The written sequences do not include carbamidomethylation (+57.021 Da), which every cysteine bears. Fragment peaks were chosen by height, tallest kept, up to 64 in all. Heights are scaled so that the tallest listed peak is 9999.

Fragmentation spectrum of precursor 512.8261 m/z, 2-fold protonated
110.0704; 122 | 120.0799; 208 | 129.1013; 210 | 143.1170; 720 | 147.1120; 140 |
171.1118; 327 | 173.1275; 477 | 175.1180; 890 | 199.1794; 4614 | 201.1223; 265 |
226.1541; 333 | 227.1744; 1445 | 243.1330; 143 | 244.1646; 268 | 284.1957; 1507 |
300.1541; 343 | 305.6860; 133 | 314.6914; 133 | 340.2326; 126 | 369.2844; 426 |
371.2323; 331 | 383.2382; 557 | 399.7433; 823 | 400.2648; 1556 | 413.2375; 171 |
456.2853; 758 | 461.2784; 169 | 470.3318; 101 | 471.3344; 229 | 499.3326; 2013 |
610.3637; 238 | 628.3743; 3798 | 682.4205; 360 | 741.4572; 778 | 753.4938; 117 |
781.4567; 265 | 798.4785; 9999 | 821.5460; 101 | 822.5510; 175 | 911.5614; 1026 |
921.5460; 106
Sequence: LLGIEVPKR (0.99)
Modified residues: none
Theoretical neutral mass: 1023.6441 Da
Intensity explained: 90%
Protein's organism: Flavobacterium johnsoniae
Matched peaks: int(LG-CO) 143.1170; int(LG) 171.1118; y1 175.1180; a2 199.1794; int(PK) 226.1541; b2 227.1744; int(IE) 243.1330; b3 284.1957; int(GIE) 300.1541; y5-H2O++ 305.6860; y5++ 314.6914; y6++ 371.2323; y3-NH3 383.2382; y7++ 399.7433; y3 400.2648; int(LGIE) 413.2375; y8++ 456.2853; y4 499.3326; y5-H2O 610.3637; y5 628.3743; y6 741.4572; y7-NH3 781.4567; y7 798.4785; y8 911.5614

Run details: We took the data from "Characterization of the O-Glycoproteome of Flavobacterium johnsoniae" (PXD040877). The sample material stems from Flavobacterium johnsoniae UW101. Sample conditions: strain: UW101; material: soluble fraction; extract: SDS-PAGE gel bands, trypsin digest. Enzyme used for proteolysis: trypsin. The data come from Orbitrap Fusion Lumos.